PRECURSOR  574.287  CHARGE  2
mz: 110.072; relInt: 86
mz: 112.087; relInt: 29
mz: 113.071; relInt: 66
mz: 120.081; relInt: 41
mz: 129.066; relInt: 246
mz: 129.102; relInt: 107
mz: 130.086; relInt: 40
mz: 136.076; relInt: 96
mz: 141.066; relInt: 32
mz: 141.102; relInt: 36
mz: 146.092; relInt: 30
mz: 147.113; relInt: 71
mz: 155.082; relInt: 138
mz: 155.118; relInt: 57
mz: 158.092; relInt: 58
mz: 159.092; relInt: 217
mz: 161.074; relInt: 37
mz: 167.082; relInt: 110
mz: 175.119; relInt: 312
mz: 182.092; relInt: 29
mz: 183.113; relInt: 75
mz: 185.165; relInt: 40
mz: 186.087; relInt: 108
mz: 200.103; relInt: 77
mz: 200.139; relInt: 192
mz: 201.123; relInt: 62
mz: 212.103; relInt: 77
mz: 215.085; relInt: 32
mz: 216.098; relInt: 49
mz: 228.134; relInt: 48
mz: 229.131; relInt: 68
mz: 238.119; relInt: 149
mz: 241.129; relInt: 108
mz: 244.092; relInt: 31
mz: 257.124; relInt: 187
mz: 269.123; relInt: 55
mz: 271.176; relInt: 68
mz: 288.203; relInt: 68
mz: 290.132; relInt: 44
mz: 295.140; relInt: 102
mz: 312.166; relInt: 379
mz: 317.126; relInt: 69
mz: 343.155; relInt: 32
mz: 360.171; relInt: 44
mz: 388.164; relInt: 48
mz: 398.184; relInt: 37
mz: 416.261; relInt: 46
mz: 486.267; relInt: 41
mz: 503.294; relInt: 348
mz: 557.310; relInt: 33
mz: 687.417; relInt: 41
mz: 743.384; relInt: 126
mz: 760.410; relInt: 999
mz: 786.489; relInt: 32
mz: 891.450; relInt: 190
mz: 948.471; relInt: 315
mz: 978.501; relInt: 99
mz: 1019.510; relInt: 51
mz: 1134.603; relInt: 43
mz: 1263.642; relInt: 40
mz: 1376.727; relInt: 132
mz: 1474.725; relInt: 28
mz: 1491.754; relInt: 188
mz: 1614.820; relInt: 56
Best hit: AGAGMWASQIR
Assignment confidence: confident
Mods: none | Chemical formula: C49H78N16O14S | Monoisotopic mass: 1146.5604 Da | Matched intensity: 55% | Bonds covered: 8 of 10 | Observed mass: 1146.559 Da | Residues whose order the peaks leave open: A1-G2, W6-A7
Interpreted peaks: 112.09 [imm R-NH3], 129.07 [b2+], 158.09 [y1-NH3+], 159.09 [imm W], 175.12 [y1+], 182.09 [b3-H2O+], 186.09 [internal-GAG], 200.10 [b3+], 216.10 [internal-SQ], 229.13 [a4+], 257.12 [b4+], 271.18 [y2-NH3+], 288.20 [y2+], 317.13 [internal-GAGM], 360.17 [a5+], 388.16 [b5+], 416.26 [y3+], 486.27 [y4-NH3+], 503.29 [y4+], 743.38 [y6-NH3+], 760.41 [y6+], 891.45 [y7+], 948.47 [y8+], 1019.51 [y9+]

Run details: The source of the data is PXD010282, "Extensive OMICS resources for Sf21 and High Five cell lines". The study covers Spodoptera frugiperda and Trichoplusia ni. Recorded for this sample: strain: Sf21; material: cells; extract: tryptic peptides, high pH reversed-phase prefractionated; method: MaxQuant Andromeda peak list, HCD FTMS. Protease: trypsin. The software merged each recognised isotope cluster into one peak at charge 1.